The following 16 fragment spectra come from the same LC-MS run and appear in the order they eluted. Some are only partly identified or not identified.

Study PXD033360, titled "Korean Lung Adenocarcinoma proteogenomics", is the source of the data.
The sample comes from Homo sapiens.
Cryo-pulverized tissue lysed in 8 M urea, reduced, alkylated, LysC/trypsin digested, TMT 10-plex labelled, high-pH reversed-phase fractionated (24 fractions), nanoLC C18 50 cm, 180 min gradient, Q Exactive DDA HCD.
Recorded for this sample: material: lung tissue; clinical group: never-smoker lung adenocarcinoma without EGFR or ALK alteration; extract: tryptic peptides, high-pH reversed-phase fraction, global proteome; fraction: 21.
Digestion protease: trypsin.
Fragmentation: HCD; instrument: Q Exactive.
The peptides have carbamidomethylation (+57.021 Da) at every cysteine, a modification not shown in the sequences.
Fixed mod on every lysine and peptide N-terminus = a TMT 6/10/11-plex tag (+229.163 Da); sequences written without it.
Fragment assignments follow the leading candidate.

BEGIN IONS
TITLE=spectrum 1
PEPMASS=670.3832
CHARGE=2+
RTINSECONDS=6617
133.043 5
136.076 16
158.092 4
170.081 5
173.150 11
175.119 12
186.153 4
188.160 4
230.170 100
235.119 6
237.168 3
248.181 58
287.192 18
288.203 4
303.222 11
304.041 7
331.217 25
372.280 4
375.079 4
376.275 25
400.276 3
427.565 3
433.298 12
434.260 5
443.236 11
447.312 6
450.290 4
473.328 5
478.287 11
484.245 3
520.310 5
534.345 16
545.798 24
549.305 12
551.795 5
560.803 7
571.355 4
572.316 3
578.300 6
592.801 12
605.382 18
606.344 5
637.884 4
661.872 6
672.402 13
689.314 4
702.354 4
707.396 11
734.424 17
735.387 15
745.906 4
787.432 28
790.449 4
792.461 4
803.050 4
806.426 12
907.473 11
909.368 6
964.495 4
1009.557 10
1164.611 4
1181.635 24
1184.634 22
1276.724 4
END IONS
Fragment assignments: cleaved tag (230.17), b1 (331.22), y1 (376.28), y4 (605.38), y5 (734.42), y3 (534.35), b4 (735.39), b5 (806.43), y2 (433.30), b6 (907.47), b2 (478.29), a1 (303.22), a4 (707.40), y7 (1009.56), prec-NH3++ (661.87), b3 (606.34), a2 (450.29), b7 (964.50)
Best candidate: TFQEATGK
Confidence: very high
Runners-up: n/a
Mods: only the fixed ones | Precursor neutral mass: 1338.752 Da | Termini: one end was not made by the enzyme

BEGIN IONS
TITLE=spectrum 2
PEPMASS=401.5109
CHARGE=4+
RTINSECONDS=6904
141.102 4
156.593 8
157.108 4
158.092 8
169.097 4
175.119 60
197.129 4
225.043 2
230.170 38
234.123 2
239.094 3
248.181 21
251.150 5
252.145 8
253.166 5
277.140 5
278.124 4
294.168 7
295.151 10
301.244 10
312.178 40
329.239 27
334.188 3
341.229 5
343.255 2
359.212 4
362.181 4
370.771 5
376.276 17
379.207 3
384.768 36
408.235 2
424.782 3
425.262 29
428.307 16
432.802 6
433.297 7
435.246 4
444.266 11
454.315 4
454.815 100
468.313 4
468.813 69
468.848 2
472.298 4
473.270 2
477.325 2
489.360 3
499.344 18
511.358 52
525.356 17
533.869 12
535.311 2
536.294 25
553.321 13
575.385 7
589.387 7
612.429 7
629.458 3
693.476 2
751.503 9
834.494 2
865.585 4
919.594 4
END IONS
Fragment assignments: b7++ (468.81), y1 (175.12), y2 (312.18), cleaved tag (230.17), b5++ (384.77), y3 (425.26), b1 (329.24), y4-NH3 (536.29), b3 (499.34), b8++ (525.36), b2 (428.31), y4 (553.32), a1 (301.24), y2-NH3 (295.15), b5-NH3 (751.50), y1-NH3 (158.09), y2++ (156.59), b9++ (589.39), b4 (612.43), b6++ (433.30), y2-H2O (294.17), int(IH) (251.15), int(AIR) (341.23), int(PA-CO) (141.10), y1-H2O (157.11), b6 (865.59), b7-NH3 (919.59), int(PA) (169.10), int(QIH) (379.21), b6-NH3++ (424.78), y4-H2O (535.31), y7 (834.49), y3-NH3 (408.24)
Best candidate: VVAIRPAIQIHR picked at isotope +1
Confidence: very high
Runners-up: n/a
Mods: only the fixed ones | Precursor neutral mass: 1602.014 Da (M+1 peak)

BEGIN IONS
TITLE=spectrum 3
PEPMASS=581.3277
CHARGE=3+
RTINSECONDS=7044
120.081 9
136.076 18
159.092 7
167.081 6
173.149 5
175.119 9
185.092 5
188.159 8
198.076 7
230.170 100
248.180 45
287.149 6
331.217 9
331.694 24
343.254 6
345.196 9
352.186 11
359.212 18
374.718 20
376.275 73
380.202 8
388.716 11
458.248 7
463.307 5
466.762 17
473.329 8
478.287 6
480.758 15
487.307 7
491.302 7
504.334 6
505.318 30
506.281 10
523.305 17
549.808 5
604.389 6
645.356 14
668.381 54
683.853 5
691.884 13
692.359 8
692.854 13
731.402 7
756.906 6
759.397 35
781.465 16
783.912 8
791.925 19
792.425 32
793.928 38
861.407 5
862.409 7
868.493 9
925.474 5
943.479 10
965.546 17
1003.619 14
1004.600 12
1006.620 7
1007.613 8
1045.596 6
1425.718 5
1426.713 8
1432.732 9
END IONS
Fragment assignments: cleaved tag (230.17), y1 (376.28), y3 (668.38), b4-NH3 (759.40), y2 (505.32), b3++ (331.69), immonium Y (136.08), b1 (359.21), y6 (965.55), y4 (781.47), b6++ (480.76), b3-NH3 (645.36), y9++ (691.88), b4++ (388.72), b6-NH3 (943.48), b2 (506.28), a1 (331.22), y5 (868.49), immonium F (120.08), b4-NH3++ (380.20), y2-H2O (487.31), a2 (478.29), int(PS-H2O) (167.08), int(PS) (185.09)
Best candidate: EFRNPSIYEK picked at isotope +1
Confidence: very high
Runners-up: n/a
Mods: only the fixed ones | Precursor neutral mass: 1740.961 Da (M+1 peak)

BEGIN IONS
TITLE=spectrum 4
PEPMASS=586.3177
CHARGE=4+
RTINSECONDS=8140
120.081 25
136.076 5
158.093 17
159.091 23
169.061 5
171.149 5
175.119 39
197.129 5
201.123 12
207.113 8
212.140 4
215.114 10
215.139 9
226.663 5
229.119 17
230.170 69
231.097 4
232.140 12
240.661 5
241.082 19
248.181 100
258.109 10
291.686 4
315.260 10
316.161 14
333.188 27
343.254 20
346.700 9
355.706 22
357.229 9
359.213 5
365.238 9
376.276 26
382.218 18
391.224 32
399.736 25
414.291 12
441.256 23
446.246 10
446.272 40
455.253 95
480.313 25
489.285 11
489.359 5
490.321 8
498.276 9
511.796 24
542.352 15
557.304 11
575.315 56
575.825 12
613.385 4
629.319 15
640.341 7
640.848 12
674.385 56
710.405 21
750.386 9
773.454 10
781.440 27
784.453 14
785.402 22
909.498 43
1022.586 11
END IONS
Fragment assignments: b6++ (455.25), cleaved tag (230.17), y5 (575.32), y6 (674.39), b6 (909.50), y4 (446.27), y1 (175.12), b5++ (391.22), y3 (333.19), b5 (781.44), b2 (480.31), b7++ (511.80), b4++ (355.71), b4 (710.41), b1 (343.25), b5-H2O++ (382.22), y1-NH3 (158.09), int(VE) (229.12), y3-NH3 (316.16), y2 (232.14), int(TV) (201.12), b8++ (575.83), b9++ iso1 (640.85), b7 (1022.59), y5-H2O (557.30), a1 (315.26), b6-H2O++ (446.25), int(QE) (258.11), y7 (773.45), y2-NH3 (215.11), int(LT) (215.14), b4-H2O++ (346.70), b9++ (640.34), int(LT-H2O) (197.13), b2++ (240.66), int(TE) (231.10)
Best candidate: LHTEAQIQEEGTVVELTGR picked at isotope +3
Confidence: very high
Runners-up: n/a
Mods: only the fixed ones | Precursor neutral mass: 2341.242 Da (M+3 peak)

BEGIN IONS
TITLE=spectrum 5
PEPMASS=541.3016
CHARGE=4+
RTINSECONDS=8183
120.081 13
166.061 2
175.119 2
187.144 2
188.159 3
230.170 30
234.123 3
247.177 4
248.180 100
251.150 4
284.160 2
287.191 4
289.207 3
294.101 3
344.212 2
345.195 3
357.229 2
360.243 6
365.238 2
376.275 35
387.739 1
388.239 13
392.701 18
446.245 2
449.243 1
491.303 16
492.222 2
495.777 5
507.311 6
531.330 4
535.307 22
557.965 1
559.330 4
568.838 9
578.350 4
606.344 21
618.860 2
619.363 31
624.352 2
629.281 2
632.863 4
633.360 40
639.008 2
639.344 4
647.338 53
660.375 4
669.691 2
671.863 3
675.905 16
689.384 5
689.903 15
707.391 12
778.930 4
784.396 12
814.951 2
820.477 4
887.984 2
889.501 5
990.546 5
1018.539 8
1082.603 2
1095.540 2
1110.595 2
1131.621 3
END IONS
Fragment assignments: none made
Best candidate: unassigned
Precursor neutral mass: 2161.177 Da

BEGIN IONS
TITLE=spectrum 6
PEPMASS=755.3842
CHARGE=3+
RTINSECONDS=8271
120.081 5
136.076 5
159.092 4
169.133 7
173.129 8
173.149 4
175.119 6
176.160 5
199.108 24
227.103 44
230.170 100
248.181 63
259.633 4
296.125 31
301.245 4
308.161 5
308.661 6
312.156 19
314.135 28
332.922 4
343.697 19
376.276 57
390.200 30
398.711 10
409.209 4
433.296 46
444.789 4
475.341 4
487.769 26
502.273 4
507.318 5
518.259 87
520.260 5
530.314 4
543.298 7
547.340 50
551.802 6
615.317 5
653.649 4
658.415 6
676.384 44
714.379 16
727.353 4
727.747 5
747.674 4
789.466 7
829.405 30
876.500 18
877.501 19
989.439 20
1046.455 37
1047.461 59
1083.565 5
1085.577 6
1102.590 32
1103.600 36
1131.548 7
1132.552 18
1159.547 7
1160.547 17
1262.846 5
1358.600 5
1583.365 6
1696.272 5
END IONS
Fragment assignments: cleaved tag (230.17), b2 (518.26), b7 iso1 (1047.46), y1 (376.28), y3 (547.34), y2 (433.30), y4 (676.38), int(PE) (227.10), b7 (1046.46), y8 iso1 (1103.60), y8 (1102.59), int(PES-H2O) (296.13), b5 (829.41), b1 (390.20), int(PES) (314.14), int(PE-CO) (199.11), b6 (989.44), int(PVD) (312.16), y6 iso1 (877.50), a8 iso1 (1132.55), y6 (876.50), b8 iso1 (1160.55), b4 (714.38), y5 (789.47), a8 (1131.55), b8 (1159.55), y8++ (551.80), y8-NH3 (1085.58), b3 (615.32), y3-NH3 (530.31)
Best candidate: CQPVDCGIPESIENGK picked at isotope +3
Confidence: very high
Runners-up: n/a
Mods: only the fixed ones | Precursor neutral mass: 2263.131 Da (M+3 peak)

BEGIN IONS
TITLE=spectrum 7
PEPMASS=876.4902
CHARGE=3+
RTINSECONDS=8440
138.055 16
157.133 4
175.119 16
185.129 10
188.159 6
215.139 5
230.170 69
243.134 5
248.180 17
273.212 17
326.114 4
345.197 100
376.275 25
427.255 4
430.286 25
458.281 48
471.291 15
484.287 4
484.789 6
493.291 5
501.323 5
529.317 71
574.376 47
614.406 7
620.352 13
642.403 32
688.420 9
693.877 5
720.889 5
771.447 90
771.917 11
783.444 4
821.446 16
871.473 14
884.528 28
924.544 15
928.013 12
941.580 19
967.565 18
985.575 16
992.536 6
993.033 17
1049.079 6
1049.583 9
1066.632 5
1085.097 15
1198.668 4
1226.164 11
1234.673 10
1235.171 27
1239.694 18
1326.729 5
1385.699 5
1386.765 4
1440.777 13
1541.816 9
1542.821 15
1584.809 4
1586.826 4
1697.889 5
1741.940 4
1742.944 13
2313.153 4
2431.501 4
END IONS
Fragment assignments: b1 (345.20), b5 (771.45), b3 (529.32), cleaved tag (230.17), b2 (458.28), y3 (574.38), b4 (642.40), b6 (884.53), a2 (430.29), y1 (376.28), y6 (941.58), b7-H2O (967.57), y9 (1239.69), y16++ iso1 (993.03), b7 (985.58), y12 iso1 (1542.82), y6-NH3 (924.54), y6++ (471.29), y14++ (871.47), y9++ (620.35), y14 iso1 (1742.94), y11 (1440.78), y15++ (928.01), int(IA) (185.13), y4 (688.42), y17++ iso1 (1049.58), y12 (1541.82), a4 (614.41), y16++ (992.54), y17++ (1049.08), int(LE) (243.13), a3 (501.32), y11++ (720.89), y10 (1326.73), b8-H2O (1066.63), int(IT) (215.14), b11 (1386.77), y14 (1741.94), int(IA-CO) (157.13), int(IALE) (427.26)
Best candidate: DIALEITVTNSPSNPRNPTK picked at isotope +2
Confidence: very high
Runners-up: n/a
Mods: only the fixed ones | Precursor neutral mass: 2626.449 Da (M+2 peak)

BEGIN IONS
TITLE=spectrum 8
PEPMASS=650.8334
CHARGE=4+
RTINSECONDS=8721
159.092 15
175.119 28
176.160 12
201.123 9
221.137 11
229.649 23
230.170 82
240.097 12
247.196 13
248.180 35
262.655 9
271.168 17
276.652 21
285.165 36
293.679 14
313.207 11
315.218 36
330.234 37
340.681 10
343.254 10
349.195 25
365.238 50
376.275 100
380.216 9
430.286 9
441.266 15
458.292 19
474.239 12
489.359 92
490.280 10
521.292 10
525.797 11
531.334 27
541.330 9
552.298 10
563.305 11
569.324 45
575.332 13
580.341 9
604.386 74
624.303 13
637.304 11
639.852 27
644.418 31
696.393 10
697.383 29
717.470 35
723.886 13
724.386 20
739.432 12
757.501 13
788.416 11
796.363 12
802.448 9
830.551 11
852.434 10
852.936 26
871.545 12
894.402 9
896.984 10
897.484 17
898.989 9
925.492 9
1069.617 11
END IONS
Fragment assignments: cleaved tag (230.17), b4 (644.42), y1 (175.12), b3 (531.33), immonium W (159.09), b5 (757.50), y9++ (624.30), b6 (871.55), b1 (343.25), b2 (430.29), y5++ (380.22)
Best candidate: LSTLLNHNNDTEEEERLWR picked at isotope +2
Confidence: moderate
Runners-up: LSTLLNHN(deam)NDTEEEERLWR picked at isotope +1, very low; LSTLLNHNN(deam)DTEEEERLWR picked at isotope +1, very low
Either deamidation, or the instrument picked a heavier isotope.
Precursor neutral mass: 2599.304 Da (M+2 peak)

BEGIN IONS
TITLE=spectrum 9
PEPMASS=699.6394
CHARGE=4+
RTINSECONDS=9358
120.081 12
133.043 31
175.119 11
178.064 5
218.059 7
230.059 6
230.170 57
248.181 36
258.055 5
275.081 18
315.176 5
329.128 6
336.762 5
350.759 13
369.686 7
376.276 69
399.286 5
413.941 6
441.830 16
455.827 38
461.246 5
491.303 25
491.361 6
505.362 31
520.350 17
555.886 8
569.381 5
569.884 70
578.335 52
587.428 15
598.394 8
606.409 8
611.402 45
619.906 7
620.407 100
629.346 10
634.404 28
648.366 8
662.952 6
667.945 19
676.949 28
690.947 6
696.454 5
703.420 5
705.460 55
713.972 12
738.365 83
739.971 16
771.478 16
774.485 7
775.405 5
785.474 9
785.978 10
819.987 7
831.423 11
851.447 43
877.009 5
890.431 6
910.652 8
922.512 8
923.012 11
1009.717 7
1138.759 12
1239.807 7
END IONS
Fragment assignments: b7++ (620.41), y4 (738.37), b6++ (569.88), y1 (376.28), cleaved tag (230.17), b9++ (705.46), y3 (578.34), b7-H2O++ (611.40), y5 (851.45), b4++ (455.83), immonium C(cam) (133.04), b5++ (505.36), b8++ (676.95), y2 (491.30), b8-H2O++ (667.95), int(CN) (275.08), b1 (587.43), b2++ (350.76), b6 (1138.76), b12++ iso1 (923.01), b10++ iso1 (785.98), b10++ (785.47), b12++ (922.51), b4 (910.65), b7 (1239.81), y4++ (369.69), b5 (1009.72), int(GC) (218.06), b3++ (399.29), b9-H2O++ (696.45)
Best candidate: KLPIVETLGCCNVICSDK picked at isotope +2
Confidence: very high
Runners-up: n/a
Mods: only the fixed ones | Precursor neutral mass: 2794.528 Da (M+2 peak)

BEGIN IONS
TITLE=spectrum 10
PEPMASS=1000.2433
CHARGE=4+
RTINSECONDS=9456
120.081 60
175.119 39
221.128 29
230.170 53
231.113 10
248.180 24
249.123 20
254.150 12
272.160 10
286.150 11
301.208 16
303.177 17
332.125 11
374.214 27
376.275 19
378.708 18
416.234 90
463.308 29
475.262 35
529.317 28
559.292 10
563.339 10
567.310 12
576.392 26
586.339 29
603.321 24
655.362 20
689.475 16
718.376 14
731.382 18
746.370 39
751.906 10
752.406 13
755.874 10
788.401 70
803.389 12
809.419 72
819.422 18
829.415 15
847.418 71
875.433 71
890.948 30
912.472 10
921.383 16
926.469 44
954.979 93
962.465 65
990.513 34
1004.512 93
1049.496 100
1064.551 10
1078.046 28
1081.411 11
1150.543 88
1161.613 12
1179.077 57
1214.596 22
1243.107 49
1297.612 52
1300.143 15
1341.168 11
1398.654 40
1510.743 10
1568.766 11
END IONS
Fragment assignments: y10 (1049.50), b15++ (954.98), b16++ (1004.51), b2 (416.23), y11 (1150.54), b12++ (809.42), b6 (847.42), y8 (875.43), y7 (788.40), y9 (962.47), immonium F (120.08), b19++ (1179.08), cleaved tag (230.17), y12 (1297.61), b21++ (1243.11), b14++ (926.47), y13 (1398.65), y1 (175.12), b5 (746.37), y4 (475.26), b13++ (890.95), int(TF-CO) (221.13), b4 (586.34), b3 (529.32), b17++ (1078.05), y3 (374.21), y5 (603.32), b20++ (1214.60), int(TF) (249.12), y6 (731.38), a6 (819.42), y2 (303.18), b1 (301.21), b6-H2O (829.42), a5 (718.38), b11++ iso1 (752.41), int(GLT-H2O) (254.15), y15 (1568.77), b23-H2O++ (1341.17), y2-NH3 (286.15), int(GLT) (272.16), int(TF-H2O) (231.11), b11++ (751.91)
Best candidate: ADIGCTPGSGKDYAGVFSDAGLTFTSSSGQQTAQR picked at isotope +2
Confidence: very high
Runners-up: n/a
Mods: only the fixed ones | Precursor neutral mass: 3996.944 Da (M+2 peak)

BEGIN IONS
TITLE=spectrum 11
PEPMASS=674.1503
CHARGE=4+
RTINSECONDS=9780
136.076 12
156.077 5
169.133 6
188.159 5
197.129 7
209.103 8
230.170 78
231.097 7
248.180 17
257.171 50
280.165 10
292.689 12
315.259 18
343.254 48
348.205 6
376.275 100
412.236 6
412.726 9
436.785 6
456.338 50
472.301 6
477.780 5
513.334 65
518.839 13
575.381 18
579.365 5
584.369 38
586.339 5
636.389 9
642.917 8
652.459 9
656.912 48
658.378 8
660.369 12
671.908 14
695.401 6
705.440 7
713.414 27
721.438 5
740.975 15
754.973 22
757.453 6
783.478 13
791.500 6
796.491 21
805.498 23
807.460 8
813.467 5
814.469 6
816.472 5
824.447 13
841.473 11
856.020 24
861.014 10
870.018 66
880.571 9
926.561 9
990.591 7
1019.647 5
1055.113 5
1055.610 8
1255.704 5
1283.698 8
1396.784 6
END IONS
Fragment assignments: y1 (376.28), cleaved tag (230.17), b13++ (870.02), y2 (513.33), y2++ (257.17), b2 (456.34), b1 (343.25), b9++ (656.91), y3 (584.37), y4 (713.41), b12++ (805.50), b11++ (754.97), b12-H2O++ (796.49), b8++ (575.38), a1 (315.26), y5-NH3 (824.45), b7++ (518.84), y3++ (292.69), immonium Y (136.08), y5 (841.47), b13-H2O++ (861.01), b4 (652.46), y5-NH3++ (412.73), b6 (880.57), b14++ (926.56), int(AH) (209.10), b16++ iso1 (1055.61), b10++ (705.44), b15++ (990.59), int(TE) (231.10), int(PV) (197.13), int(PV-CO) (169.13), y4-H2O (695.40), y4-H2O++ (348.21), y5-H2O++ (412.24), y6++ (477.78), b7-NH3 (1019.65), b16++ (1055.11)
Best candidate: LLPVLDRIYPVTEIQEAHK picked at isotope +1
Confidence: very high
Runners-up: n/a
Mods: only the fixed ones | Precursor neutral mass: 2692.572 Da (M+1 peak)

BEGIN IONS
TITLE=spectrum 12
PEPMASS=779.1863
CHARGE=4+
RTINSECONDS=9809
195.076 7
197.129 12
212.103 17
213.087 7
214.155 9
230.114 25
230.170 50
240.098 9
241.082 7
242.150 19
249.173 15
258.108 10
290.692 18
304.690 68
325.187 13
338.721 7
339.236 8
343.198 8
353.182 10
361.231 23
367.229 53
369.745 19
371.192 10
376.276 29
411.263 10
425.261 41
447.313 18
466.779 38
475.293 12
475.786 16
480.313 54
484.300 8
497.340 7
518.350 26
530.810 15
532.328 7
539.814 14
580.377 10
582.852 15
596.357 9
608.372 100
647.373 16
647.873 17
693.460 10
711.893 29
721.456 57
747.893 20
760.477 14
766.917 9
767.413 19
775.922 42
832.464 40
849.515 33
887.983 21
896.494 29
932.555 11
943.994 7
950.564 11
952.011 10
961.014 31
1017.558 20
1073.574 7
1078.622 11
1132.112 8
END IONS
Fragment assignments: b3 (608.37), b3++ (304.69), b4 (721.46), b2 (480.31), b1 (367.23), cleaved tag (230.17), y11++ (775.92), b5++ (425.26), y12++ (832.46), b6-H2O++ (466.78), b5 (849.52), y14++ (961.01), y13++ (896.49), y1 (376.28), y10++ (711.89), y3 (518.35), int(QT) (230.11), b4++ (361.23), y13-NH3++ (887.98), y15++ (1017.56), y11-NH3++ (767.41), int(LQ) (242.15), y2 (447.31), int(QT-H2O) (212.10), y9++ iso1 (647.87), y9++ (647.37), b6++ (475.79), b7-H2O++ (530.81), y8++ (582.85), b7++ (539.81), y5 (760.48), int(LQT-H2O) (325.19), b6 (950.56), b7 (1078.62), b6-H2O (932.56), int(QLE) (371.19), a3 (580.38), a4 (693.46), int(QLE-H2O) (353.18), int(EQ) (258.11), y14-H2O++ (952.01), int(LQ-CO) (214.16), b8++ (596.36), int(EQ-H2O) (240.10), y11-H2O++ (766.92), a1 (339.24), int(LQT) (343.20), y17++ (1132.11), y7++ (532.33)
Best candidate: HLQLQTQLEQLQEETFRLEAAK picked at isotope +2
Confidence: very high
Runners-up: n/a
Mods: only the fixed ones | Precursor neutral mass: 3112.716 Da (M+2 peak)

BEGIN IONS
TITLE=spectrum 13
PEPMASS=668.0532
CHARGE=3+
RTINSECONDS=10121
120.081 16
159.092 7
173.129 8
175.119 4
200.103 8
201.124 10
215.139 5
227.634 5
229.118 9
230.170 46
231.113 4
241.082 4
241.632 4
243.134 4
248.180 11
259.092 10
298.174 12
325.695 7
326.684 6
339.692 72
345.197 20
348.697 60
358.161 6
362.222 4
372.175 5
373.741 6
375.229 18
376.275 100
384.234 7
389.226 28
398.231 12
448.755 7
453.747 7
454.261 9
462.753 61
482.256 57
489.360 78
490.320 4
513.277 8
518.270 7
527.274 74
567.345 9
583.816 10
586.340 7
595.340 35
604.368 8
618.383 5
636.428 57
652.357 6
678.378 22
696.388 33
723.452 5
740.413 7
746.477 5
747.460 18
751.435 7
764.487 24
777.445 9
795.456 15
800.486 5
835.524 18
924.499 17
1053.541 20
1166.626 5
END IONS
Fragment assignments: y1 (376.28), y2 (489.36), b7++ (527.27), b4-H2O++ (339.69), b6++ (462.75), b4++ (348.70), y3 (636.43), b2 (482.26), cleaved tag (230.17), b3 (595.34), b4 (696.39), b5-H2O++ (389.23), y4 (764.49), b4-H2O (678.38), b7 (1053.54), b1 (345.20), y5 (835.52), y4-NH3 (747.46), b6 (924.50), immonium F (120.08), b5 (795.46), b5++ (398.23), b3++ (298.17), b8++ (583.82), int(TV) (201.12), int(EE) (259.09), a3 (567.35), a2 (454.26), int(VE) (229.12), b5-H2O (777.45), int(TV-CO) (173.13), int(AQ) (200.10), b7-H2O++ (518.27), b6-H2O++ (453.75), int(VEE) (358.16), int(EEL) (372.18), y4-H2O (746.48), int(LT) (215.14), b8 (1166.63), int(EE-H2O) (241.08), int(EL) (243.13), b2++ (241.63)
Best candidate: DHLTVEELAQFLK picked at isotope +1
Confidence: very high
Runners-up: n/a
Mods: only the fixed ones | Precursor neutral mass: 2001.138 Da (M+1 peak)

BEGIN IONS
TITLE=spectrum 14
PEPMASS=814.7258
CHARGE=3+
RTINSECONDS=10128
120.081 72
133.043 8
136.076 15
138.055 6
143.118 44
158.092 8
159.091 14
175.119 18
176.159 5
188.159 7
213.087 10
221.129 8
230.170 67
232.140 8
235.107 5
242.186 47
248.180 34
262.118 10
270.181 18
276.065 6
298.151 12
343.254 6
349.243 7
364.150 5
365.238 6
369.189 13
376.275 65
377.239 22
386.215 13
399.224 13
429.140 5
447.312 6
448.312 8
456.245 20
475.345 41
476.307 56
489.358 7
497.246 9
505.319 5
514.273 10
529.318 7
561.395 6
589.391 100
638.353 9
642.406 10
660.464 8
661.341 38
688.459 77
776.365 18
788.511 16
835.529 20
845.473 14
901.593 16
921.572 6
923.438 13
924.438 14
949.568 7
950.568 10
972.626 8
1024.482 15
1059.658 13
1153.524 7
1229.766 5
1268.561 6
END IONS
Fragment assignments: b3 (589.39), b4 (688.46), immonium F (120.08), cleaved tag (230.17), b2 (476.31), y6-CH4SO (661.34), b1 (377.24), b5 (835.53), y1 (175.12), y7-CH4SO (776.37), y9-CH4SO (1024.48), y8-CH4SO iso1 (924.44), y4-CH4SO (386.22), y8-CH4SO (923.44), b6 iso1 (950.57), y5-CH4SO (514.27), immonium C(cam) (133.04), a2 (448.31), y1-NH3 (158.09), a4 (660.46), y2 (232.14), a1 (349.24), y10-CH4SO (1153.52), b6 (949.57), y11-CH4SO (1268.56), a6 (921.57), a3 (561.40), int(TFD) (364.15)
Best candidate: FVLVFNCDETFDFQAM(ox)GR picked at isotope +1
Confidence: moderate
Runners-up: n/a
Precursor neutral mass: 2441.156 Da (M+1 peak)

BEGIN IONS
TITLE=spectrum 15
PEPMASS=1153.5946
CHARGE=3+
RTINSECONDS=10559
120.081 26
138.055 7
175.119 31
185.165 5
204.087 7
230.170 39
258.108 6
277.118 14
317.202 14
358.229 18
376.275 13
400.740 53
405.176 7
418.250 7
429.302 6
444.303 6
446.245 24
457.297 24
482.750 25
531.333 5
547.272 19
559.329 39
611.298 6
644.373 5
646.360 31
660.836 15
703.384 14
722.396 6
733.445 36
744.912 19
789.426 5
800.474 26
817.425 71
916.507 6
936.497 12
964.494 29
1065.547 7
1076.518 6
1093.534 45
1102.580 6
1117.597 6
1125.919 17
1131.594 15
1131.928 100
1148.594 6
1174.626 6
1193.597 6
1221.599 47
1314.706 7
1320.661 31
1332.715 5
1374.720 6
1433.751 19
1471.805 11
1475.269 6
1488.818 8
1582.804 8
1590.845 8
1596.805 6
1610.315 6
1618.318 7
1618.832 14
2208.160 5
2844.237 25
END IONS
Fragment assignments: prec-CH4SO+++ iso1 (1131.93), b6 (817.43), y6++ (400.74), b9 (1221.60), b8 (1093.53), cleaved tag (230.17), b3 (559.33), b4 (646.36), y1 (175.12), b10 (1320.66), b7 (964.49), immonium F (120.08), y6 (800.47), b2 (446.25), b11 (1433.75), y12++ (744.91), prec-CH4SO+++ (1131.59), b1 (317.20), b5 (703.38), int(FE) (277.12), a7 (936.50), y12 (1488.82), a2 (418.25), a8 (1065.55), int(FEQ) (405.18), b8-NH3 (1076.52), y9-NH3 (1174.63), y3 (444.30), int(EQ) (258.11), a9 (1193.60), a6 (789.43), a3 (531.33)
Best candidate: SELSGNFEQVIVGM(ox)MTPTVLYDVQELRR picked at isotope +2
Confidence: low
Runners-up: SELSGNFEQVIVGMM(ox)TPTVLYDVQELRR picked at isotope +2, low
Positional isomers that this scan does not fully resolve.
Precursor neutral mass: 3457.762 Da (M+2 peak)

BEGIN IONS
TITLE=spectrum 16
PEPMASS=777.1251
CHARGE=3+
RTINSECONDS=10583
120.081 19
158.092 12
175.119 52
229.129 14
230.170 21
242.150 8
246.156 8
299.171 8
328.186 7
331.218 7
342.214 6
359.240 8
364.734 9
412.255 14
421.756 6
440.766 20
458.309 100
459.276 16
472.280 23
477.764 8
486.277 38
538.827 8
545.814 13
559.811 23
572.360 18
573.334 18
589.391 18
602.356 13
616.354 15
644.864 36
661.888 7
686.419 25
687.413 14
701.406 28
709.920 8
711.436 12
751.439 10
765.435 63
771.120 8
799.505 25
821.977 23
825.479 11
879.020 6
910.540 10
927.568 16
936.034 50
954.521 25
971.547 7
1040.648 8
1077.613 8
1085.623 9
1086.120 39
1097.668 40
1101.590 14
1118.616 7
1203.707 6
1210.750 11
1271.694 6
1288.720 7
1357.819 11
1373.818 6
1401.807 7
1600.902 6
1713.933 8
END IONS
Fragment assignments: y4 (458.31), b11++ (765.44), y1 (175.12), b14++ (936.03), y10 (1097.67), b6++ (486.28), b9++ (644.86), b10++ (701.41), y6 (686.42), y7 (799.51), b6-NH3 (954.52), b7++ (559.81), b12++ (821.98), cleaved tag (230.17), immonium F (120.08), y5 (573.33), b3 (572.36), y8 (927.57), b2 (459.28), b8++ (616.35), y2-NH3 (229.13), int(IGLQ) (412.26), b7-NH3 (1101.59), b4-NH3 (711.44), y1-NH3 (158.09), y11 (1210.75), y12 (1357.82), b5-NH3 (825.48), y8-NH3 (910.54), b4++ (364.73), int(QL) (242.15), y3 (359.24), b6-NH3++ (477.76), y2 (246.16), prec-NH3+++ (771.12), int(GLQ) (299.17), y9 (1040.65), b9 (1288.72), b1 (331.22), b6 (971.55), b7 (1118.62), b10 (1401.81), int(LDV) (328.19), y14 (1600.90), y3-NH3 (342.21), a10 (1373.82), b9-NH3 (1271.69), b5++ (421.76)
Best candidate: TQLRNEFIGLQLLDVLAR picked at isotope +1
Confidence: very high
Runners-up: n/a
Mods: only the fixed ones | Precursor neutral mass: 2328.353 Da (M+1 peak)